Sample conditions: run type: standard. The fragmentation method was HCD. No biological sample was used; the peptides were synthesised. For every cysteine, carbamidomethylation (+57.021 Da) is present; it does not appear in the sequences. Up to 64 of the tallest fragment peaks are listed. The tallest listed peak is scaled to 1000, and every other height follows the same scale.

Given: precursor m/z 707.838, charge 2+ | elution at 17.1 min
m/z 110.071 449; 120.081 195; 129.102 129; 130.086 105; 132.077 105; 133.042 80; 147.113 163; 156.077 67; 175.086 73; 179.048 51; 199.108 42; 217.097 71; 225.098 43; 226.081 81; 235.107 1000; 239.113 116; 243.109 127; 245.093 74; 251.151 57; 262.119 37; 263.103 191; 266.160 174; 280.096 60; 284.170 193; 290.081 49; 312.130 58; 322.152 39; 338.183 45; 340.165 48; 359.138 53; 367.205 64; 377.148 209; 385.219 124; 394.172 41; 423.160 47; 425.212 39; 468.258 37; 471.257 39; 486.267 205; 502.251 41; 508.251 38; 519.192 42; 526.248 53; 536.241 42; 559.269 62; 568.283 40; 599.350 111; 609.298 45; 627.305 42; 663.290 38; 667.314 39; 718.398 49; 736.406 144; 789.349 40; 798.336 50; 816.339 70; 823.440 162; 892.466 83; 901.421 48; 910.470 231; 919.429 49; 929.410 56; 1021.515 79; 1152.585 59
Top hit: DFNQSSHLTTHK
Reliability: 99%
Not ruled out: none in contention
Modified residues: none
Elemental formula: C60H91N19O21
Calculated monoisotopic mass: 1413.6637 Da
Matched intensity: 76%
Bond coverage: 10 of 11
Observed mass: 1413.661 Da
Fragment ions:
m/z 110.071 449 [H immonium]; 120.081 195 [F immonium]; 129.102 129 [y1-H2O]; 130.086 105 [y1-NH3]; 132.077 105 [?]; 133.042 80 [?]; 147.113 163 [y1]; 156.077 67 [?]; 175.086 73 [?]; 179.048 51 [?]; 199.108 42 [?]; 217.097 71 [?]; 225.098 43 [int SH]; 226.081 81 [?]; 235.107 1000 [a2]; 239.113 116 [int TH]; 243.109 127 [int NQ]; 245.093 74 [b2-H2O]; 251.151 57 [int HL]; 262.119 37 [int FN]; 263.103 191 [b2]; 266.160 174 [y2-H2O]; 280.096 60 [?]; 284.170 193 [y2]; 290.081 49 [?]; 312.130 58 [int SSH]; 322.152 39 [?]; 338.183 45 [int SHL]; 340.165 48 [?]; 359.138 53 [b3-H2O]; 367.205 64 [y3-H2O]; 377.148 209 [b3]; 385.219 124 [y3]; 394.172 41 [?]; 423.160 47 [?]; 425.212 39 [int SSHL]; 468.258 37 [y4-H2O]; 471.257 39 [?]; 486.267 205 [y4]; 502.251 41 [?]; 508.251 38 [?]; 519.192 42 [?]; 526.248 53 [?]; 536.241 42 [?]; 559.269 62 [?]; 568.283 40 [y10-NH3++]; 599.350 111 [y5]; 609.298 45 [?]; 627.305 42 [?]; 663.290 38 [?]; 667.314 39 [?]; 718.398 49 [y6-H2O]; 736.406 144 [y6]; 789.349 40 [?]; 798.336 50 [?]; 816.339 70 [?]; 823.440 162 [y7]; 892.466 83 [y8-H2O]; 901.421 48 [a8]; 910.470 231 [y8]; 919.429 49 [?]; 929.410 56 [b8]; 1021.515 79 [y9-NH3]; 1152.585 59 [y10]